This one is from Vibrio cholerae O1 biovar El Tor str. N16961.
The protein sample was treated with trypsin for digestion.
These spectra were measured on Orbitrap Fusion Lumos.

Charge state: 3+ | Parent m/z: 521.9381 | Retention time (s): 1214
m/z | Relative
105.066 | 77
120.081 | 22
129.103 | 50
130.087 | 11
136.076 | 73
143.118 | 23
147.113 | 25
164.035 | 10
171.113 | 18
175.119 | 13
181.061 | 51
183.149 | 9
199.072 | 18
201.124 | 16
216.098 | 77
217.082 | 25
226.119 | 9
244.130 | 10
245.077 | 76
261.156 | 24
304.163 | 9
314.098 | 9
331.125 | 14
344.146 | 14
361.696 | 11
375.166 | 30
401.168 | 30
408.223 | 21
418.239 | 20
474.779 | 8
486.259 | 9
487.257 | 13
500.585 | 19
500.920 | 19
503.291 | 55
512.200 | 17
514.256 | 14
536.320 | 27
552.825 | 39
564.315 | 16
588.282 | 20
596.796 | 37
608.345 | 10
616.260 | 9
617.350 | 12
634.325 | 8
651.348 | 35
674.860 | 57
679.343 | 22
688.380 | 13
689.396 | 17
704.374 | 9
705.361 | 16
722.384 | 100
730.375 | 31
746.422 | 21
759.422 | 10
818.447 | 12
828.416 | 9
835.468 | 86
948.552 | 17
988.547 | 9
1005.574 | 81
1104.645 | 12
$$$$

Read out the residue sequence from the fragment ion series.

The precursor ion (m/z 521.9381, charge 3+) has a neutral mass of 1562.792 Da.

y series | from C-terminus | start H2O + H+ (19.018):
y1 147.113: +128.095 = K
y2 261.156: +114.043 = N
y3 408.223: +147.067 = F
y4 536.320: +128.097 = K
y5 651.348: +115.028 = D
y6 722.384: +71.036 = A
y7 835.468: +113.084 = L/I
y8 948.552: +113.084 = L/I
y9 1005.574: +57.022 = G
y10 1104.645: +99.071 = V
Gap from the last y ion to MH+: 459.15 = an unresolved gap

b series, read from the N-terminus, beginning at a proton (1.007):
b2 216.098: +215.091 = a gap that may be N + T, or Q + S (this step gives no order)
b3 331.125: +115.027 = D
b 616.260: +285.135 = a gap that may be E + R, or V + W (this step gives no order)

The complement of y 1104.645 lies 129.04 from b 331.125: E

Partial sequence: {215.091}DEVGLLADKFNK. L = Leu or Ile.

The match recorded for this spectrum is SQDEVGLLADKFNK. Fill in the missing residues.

215.091 Da is SQ, whose residues add up to 215.091.
The whole peptide comes to 1562.794 Da, against 1562.792 measured.

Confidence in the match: near certain, 99%
Fragment matches:
120.081  immonium F
129.103  y1-H2O
130.087  y1-NH3
143.118  internal GL-CO
147.113  y1
171.113  internal GL
199.072  b2-NH3
216.098  b2
217.082  internal DE-CO
244.130  y2-NH3
245.077  internal DE
261.156  y2
314.098  b3-NH3
331.125  b3
344.146  internal DEV
361.696  y6++
401.168  internal DEVG
408.223  y3
418.239  y7++
474.779  y8++
503.291  y9++
536.320  y4
552.825  y10++
608.345  y11-H2O++
616.260  b6
617.350  y11++
634.325  y5-NH3
651.348  y5
674.860  y12++
704.374  y6-H2O
705.361  y6-NH3
722.384  y6
730.375  y13-NH3++
818.447  y7-NH3
835.468  y7
948.552  y8
988.547  y9-NH3
1005.574  y9
1104.645  y10